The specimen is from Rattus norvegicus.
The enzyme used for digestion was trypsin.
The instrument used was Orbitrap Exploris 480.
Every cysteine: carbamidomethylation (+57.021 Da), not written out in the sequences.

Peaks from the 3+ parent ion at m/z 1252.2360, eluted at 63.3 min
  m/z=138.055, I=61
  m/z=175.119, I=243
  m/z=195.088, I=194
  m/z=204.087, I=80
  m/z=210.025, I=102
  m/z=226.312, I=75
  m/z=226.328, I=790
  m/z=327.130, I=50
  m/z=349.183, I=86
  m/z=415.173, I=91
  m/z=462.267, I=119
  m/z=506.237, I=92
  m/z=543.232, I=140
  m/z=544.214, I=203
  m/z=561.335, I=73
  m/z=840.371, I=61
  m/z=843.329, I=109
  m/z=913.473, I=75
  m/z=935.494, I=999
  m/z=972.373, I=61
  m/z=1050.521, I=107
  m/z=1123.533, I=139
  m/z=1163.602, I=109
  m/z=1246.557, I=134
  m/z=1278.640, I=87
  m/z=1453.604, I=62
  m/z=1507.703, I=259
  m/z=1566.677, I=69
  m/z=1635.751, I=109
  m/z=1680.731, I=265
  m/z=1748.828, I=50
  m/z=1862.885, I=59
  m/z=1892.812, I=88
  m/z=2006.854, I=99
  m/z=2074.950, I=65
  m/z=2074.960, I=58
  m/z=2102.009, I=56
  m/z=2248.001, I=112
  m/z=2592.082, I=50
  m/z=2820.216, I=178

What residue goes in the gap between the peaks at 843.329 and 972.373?
It works out to 129.044, which fits glutamate (E) (residue mass 129.043).

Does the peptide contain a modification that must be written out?
Yes: deamidation on Q5.

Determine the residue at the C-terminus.
R (arginine).

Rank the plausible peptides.
HGGYQ[+0.9840]PSDEHKTDLNPDNLQGGDDLDPNYVLSSR
Estimated confidence: high, 90%

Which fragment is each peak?
935.494: y8, 1680.731: b15, 1507.703: y14, 175.119: y1, 544.214: b5, 195.088: b2, 2820.216: b26, 1246.557: parent-NH3 3+, 462.267: y4, 2248.001: b20, 1635.751: y15, 1163.602: y10, 843.329: b8, 1050.521: y9, 2006.854: b18, 415.173: b4, 1892.812: b17, 1278.640: y11, 349.183: y3, 561.335: y5, 1566.677: b14, 1453.604: b13, 972.373: b9, 1862.885: y17, 2074.960: y19, 327.130: internal NPD, 1748.828: y16, 2592.082: b24

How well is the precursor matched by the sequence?
m/z calculated: 1252.2332. Resulting error: +2.2 ppm.

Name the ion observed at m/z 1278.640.
The ion at m/z 1278.640 is y11, corresponding to the last 11 residues (DLDPNYVLSSR), charge 1+.

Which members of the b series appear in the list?
b2, b4, b5, b8, b9, b13, b14, b15, b17, b18, b20, b24 and b26.